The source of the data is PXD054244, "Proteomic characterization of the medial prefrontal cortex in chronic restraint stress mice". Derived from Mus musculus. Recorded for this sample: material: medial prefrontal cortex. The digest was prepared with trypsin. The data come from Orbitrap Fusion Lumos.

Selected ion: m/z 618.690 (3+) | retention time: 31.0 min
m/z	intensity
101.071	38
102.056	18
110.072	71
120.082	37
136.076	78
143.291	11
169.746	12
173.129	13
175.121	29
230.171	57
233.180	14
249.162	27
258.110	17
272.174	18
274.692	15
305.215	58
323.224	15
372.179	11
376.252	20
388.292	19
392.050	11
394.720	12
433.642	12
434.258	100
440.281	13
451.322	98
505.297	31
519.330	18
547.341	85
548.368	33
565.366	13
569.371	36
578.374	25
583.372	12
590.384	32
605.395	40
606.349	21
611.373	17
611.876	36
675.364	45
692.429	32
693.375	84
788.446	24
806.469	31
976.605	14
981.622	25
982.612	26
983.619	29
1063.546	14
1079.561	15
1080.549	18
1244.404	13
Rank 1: (tmtpro)-ATESLQEVSGPK(tmtpro) [0.98]
Monoisotopic mass: 1853.0391 Da
Explained intensity: 36%
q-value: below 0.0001
Stretches of unproven order: T2-E3, Q6-E7
Fragment ions: 101.071 (immonium Q), 102.056 (immonium E), 274.692 (y(2)++), 305.215 (intact tag), 376.252 (b(1)), 451.322 (y(1)), 548.368 (y(2)), 605.395 (y(3)), 606.349 (b(3)), 675.364 (b(4)-H2O), 692.429 (y(4)), 693.375 (b(4)), 788.446 (b(5)-H2O), 806.469 (b(5)), 1063.546 (b(7))